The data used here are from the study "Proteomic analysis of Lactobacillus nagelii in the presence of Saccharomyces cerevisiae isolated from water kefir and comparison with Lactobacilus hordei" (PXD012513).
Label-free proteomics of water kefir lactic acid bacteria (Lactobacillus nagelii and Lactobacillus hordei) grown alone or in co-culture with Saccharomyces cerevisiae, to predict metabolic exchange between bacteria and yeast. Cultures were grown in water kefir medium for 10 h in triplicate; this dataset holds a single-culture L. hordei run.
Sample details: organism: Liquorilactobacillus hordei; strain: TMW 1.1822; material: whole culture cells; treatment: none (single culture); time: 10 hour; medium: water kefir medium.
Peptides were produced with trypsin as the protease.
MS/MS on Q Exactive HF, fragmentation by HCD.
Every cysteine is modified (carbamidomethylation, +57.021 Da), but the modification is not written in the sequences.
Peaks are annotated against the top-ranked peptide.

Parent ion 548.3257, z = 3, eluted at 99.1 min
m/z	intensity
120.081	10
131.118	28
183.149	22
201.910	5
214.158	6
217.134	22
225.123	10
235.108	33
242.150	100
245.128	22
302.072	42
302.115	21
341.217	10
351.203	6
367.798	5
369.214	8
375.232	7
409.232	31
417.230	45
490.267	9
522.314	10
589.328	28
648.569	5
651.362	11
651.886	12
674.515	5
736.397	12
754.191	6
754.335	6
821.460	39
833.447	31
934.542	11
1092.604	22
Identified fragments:
  242.150 b2
  821.460 y7
  409.232 y3
  1092.604 y10
  651.886 y12 2+
  934.542 y8
  651.362 y5
  341.217 b3
  225.123 b2-NH3
  522.314 y4
  369.214 int PISA
  214.158 a2
Call: LQVPISALGIELPHR, 99%
Calculated monoisotopic mass: 1641.9566 Da
Matched intensity: 42%
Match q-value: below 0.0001
Source protein: Uncharacterized protein (BSQ49_04905, A0A3Q8C996)
Protein's organism: Liquorilactobacillus hordei
Residues the ladder does not order: L1-Q2, P4-I5, S6-A7, G9-I10, P13-R15